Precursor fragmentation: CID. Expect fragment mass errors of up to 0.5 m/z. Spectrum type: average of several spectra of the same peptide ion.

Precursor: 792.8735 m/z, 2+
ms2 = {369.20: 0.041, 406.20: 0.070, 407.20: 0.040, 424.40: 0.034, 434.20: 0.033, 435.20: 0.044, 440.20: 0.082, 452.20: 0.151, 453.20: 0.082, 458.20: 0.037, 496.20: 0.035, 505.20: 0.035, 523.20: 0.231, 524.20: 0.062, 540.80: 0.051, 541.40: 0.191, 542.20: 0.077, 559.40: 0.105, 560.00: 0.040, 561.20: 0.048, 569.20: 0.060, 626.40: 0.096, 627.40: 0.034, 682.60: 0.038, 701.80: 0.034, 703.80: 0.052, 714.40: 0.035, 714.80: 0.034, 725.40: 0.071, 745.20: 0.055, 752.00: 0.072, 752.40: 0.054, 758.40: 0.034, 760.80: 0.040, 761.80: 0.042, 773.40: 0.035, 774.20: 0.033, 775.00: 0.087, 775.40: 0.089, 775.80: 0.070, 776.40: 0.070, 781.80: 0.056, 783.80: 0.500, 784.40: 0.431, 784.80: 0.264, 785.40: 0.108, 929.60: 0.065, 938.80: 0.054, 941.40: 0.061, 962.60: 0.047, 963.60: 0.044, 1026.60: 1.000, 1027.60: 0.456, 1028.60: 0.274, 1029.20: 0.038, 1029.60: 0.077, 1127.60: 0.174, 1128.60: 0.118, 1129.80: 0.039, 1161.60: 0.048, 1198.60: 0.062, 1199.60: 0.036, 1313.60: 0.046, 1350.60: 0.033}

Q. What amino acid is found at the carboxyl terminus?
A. Lysine, symbol K.

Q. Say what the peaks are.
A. y(4) at 406.20, y(6) at 626.40, y(7) at 725.40, y(9) at 929.60, y(10) at 1026.60, y(11) at 1127.60, y(12) at 1198.60, y(13) at 1313.60, b(5) at 458.20, b(6) at 559.40, b(4)-H2O at 369.20, b(5)-H2O at 440.20, b(6)-H2O at 541.40, b(12)-H2O at 1161.60, precursor-H2O²⁺ at 783.80, y(6) iso1 at 627.40, y(10) iso1 at 1027.60, y(11) iso1 at 1128.60, y(12) iso1 at 1199.60

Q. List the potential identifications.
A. ASLDATPGM[+15.9949]VGYGMAK
Posterior probability: 99%

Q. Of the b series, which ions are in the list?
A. b5 and b6.

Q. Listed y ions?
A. y4, y6, y7, y9, y10, y11, y12 and y13.

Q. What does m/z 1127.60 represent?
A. The signal at m/z 1127.60 corresponds to y(11), namely the last 11 residues (TPGMVGYGMAK), charge 1+.